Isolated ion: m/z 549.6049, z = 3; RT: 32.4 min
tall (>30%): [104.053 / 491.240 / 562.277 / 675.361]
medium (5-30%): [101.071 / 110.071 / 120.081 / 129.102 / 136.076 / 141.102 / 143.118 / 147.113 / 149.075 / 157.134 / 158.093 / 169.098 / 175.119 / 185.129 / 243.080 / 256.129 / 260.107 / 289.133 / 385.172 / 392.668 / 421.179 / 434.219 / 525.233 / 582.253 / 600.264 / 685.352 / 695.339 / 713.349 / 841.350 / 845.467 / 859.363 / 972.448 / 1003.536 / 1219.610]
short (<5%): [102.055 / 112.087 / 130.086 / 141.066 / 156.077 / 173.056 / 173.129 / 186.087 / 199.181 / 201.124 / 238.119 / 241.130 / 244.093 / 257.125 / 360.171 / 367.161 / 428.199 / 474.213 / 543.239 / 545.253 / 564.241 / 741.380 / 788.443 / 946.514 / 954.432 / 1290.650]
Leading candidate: MQPASEGTGIIAGGAMR
ID confidence: high
Close rivals: none in contention
Calculated mass: 1645.7916 Da
Precursor mass error: +0.8 ppm
Intensity explained: 76%
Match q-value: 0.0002
Neutral mass: 1645.793 Da
Peptide ends: one end was not made by the enzyme
Ions assigned:
101.071 → Imm-Q
102.055 → Imm-E
104.053 → Imm-M
112.087 → Imm-R-NH3
141.102 → int PA-CO
157.134 → int IA-CO
158.093 → y1-NH3
169.098 → int PA
175.119 → y1
185.129 → int IA
186.087 → int AGG
238.119 → int PAS-H2O
243.080 → b2-NH3
256.129 → int PAS
257.125 → int AGGA
260.107 → b2
289.133 → y2-NH3
360.171 → y3-NH3
385.172 → int PASE
428.199 → b4
434.219 → y4
474.213 → y5-NH3
491.240 → y5
543.239 → int PASEGT
545.253 → y6-NH3
562.277 → y6
675.361 → y7
685.352 → y15-H2O^2+
788.443 → y8
841.350 → b9-H2O
845.467 → y9
859.363 → b9
946.514 → y10
954.432 → b10-H2O
972.448 → b10
1003.536 → y11
1219.610 → y13
1290.650 → y14

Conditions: Digestion was done with trypsin. Note that fragmentation was by HCD.